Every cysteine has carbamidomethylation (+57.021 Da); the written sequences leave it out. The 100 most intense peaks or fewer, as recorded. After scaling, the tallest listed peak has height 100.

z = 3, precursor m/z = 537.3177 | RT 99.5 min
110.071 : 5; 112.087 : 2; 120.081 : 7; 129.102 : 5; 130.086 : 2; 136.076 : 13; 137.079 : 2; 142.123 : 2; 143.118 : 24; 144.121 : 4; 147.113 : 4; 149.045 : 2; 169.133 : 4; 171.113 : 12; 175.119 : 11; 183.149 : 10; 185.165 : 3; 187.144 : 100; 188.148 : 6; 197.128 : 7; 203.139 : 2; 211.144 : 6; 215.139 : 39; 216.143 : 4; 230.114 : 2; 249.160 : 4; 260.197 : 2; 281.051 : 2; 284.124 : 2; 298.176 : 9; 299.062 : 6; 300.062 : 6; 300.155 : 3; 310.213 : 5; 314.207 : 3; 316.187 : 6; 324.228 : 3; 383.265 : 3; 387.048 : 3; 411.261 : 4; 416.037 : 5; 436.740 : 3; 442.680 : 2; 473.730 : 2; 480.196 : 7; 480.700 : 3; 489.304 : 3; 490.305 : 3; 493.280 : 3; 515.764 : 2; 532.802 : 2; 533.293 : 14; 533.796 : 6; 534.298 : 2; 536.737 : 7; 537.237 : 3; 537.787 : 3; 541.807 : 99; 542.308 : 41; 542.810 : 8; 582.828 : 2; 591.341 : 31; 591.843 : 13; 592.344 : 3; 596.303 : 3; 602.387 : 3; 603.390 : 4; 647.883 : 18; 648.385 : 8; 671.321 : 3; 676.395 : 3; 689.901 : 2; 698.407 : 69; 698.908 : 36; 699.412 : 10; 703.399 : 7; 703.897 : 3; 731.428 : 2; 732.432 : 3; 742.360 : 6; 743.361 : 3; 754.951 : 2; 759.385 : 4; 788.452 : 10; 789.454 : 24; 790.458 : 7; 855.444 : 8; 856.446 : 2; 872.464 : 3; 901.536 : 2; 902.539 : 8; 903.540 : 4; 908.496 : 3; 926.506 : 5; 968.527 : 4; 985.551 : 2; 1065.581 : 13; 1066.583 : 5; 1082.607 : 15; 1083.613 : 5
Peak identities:
112.087	R-NH3 immonium
175.119	y1
183.149	internal-PL-CO
187.144	a2
188.148	a2 iso1
197.128	b2-H2O
211.144	internal-PL
215.139	b2
216.143	b2 iso1
298.176	b3-H2O
310.213	internal-LVP
314.207	internal-TLV
316.187	b3
324.228	internal-PLL
411.261	b4-H2O
436.740	y7²⁺
493.280	y8²⁺
532.802	y9-H2O²⁺
533.293	y9-NH3²⁺
533.796	y9-NH3²⁺ iso1
534.298	y9-NH3²⁺ iso2
541.807	y9²⁺
542.308	y9²⁺ iso1
542.810	y9²⁺ iso2
582.828	y10-NH3²⁺
591.341	y10²⁺
591.843	y10²⁺ iso1
592.344	y10²⁺ iso2
647.883	y11²⁺
648.385	y11²⁺ iso1
671.321	y5-NH3
698.407	y12²⁺
698.908	y12²⁺ iso1
699.412	y12²⁺ iso2
742.360	y6-NH3
743.361	y6-NH3 iso1
754.951	y13²⁺
759.385	y6
855.444	y7-NH3
856.446	y7-NH3 iso1
872.464	y7
968.527	y8-NH3
985.551	y8
1065.581	y9-NH3
1066.583	y9-NH3 iso1
1082.607	y9
1083.613	y9 iso1
Ranked matches:
- TLTLVPLLANNRER [99%]
Modifications: none
Matched intensity: 72%
Species: Bos taurus
Observed mass: 1608.931 Da
Order not shown by the fragments: A9-E13

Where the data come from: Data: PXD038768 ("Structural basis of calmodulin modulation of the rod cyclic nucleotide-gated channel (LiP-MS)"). Species sampled: Bos taurus. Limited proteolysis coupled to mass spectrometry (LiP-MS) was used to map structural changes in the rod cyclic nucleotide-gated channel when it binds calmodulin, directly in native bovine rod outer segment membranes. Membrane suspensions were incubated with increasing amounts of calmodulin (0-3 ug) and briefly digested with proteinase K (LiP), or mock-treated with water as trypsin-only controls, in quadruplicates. Sample details: material: rod outer segment membranes. The peptides result from digestion with trypsin. Fragment spectra were generated by HCD and measured on Orbitrap Exploris 480.